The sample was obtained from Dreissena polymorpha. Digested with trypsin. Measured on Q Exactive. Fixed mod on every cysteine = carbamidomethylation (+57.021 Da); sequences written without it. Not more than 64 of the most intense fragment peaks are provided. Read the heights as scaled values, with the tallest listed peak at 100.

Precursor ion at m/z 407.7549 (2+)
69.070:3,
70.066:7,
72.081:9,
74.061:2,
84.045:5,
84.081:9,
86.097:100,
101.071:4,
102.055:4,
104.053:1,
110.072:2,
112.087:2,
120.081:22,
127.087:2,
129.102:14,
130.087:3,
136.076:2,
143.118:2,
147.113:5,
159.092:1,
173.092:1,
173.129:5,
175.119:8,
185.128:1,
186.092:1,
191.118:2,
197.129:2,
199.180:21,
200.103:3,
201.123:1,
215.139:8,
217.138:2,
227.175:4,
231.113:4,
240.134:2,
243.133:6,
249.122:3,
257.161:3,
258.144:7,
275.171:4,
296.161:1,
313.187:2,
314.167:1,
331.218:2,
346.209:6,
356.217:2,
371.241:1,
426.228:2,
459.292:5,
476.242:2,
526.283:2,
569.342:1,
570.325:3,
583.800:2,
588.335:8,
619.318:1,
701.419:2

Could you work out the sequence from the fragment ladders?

Since the precursor at m/z 407.7549 has charge 2+, its neutral mass is 813.495 Da.

y ladder, starting at 19.018 for water plus a proton, read from the C-terminus:
y1 147.113: +128.095 = K
y2 275.171: +128.058 = Q
y3 346.209: +71.038 = A
y4 459.292: +113.083 = L/I
y5 588.335: +129.043 = E
y6 701.419: +113.084 = L/I
Last y ion to MH+: 113.08 = L/I

We read the b series from the N-terminus, starting from a proton (1.007):
b2 227.175: +226.168 = a mass that would fit L/I + L/I
b3 356.217: +129.042 = E

LLELAQK is the matched peptide, and its calculated mass is 813.496 Da. The mass differences alone cannot distinguish L from I.

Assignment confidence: 0.99
Peaks accounted for: y1 (147.113), y2 (275.171), y3 (346.209), y4 (459.292), y5 (588.335), y6 (701.419), b2 (227.175), b3 (356.217), y1-H2O (129.102), y1-NH3 (130.087), y2-H2O (257.161), y2-NH3 (258.144), y5-H2O (570.325), a2 (199.180), internal LA (185.128), internal AQ (200.103), internal LE-CO (215.139), internal LE (243.133), internal LAQ (313.187), Imm-E-H2O (84.045), Imm-K-NH3 (84.081), Imm-L/I (86.097), Imm-Q (101.071), Imm-E (102.055)